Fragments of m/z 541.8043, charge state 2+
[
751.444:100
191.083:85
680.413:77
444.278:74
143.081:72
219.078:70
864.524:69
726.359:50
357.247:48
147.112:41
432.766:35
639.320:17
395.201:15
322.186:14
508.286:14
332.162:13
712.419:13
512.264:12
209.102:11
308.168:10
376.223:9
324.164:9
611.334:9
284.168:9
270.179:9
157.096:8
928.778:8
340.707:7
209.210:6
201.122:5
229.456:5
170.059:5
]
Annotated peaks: y1 (147.112), y3 (357.247), y4 (444.278), y6 (680.413), y6++ (340.707), y7 (751.444), y7++ (376.223), y8 (864.524), y8++ (432.766), b2 (219.078), b3 (332.162), b6 (639.320), b7 (726.359), a2 (191.083), a6 (611.334), internal AH (209.102), internal AHV (308.168), internal IAH (322.186), internal HVS (324.164), internal AHVS (395.201)
Sequence: SMIAHVSPLK, 99%
Modifications: none | Calculated monoisotopic mass: 1081.5954 Da | Precursor error: -1.2 ppm | Intensity explained: 82% | Bonds covered: 6 of 9 | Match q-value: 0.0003

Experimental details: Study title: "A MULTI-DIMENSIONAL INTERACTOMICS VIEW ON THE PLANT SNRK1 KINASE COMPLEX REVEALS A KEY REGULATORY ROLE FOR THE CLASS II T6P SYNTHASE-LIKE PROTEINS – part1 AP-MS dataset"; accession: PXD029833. organism=Arabidopsis thaliana. Digestion enzyme: trypsin.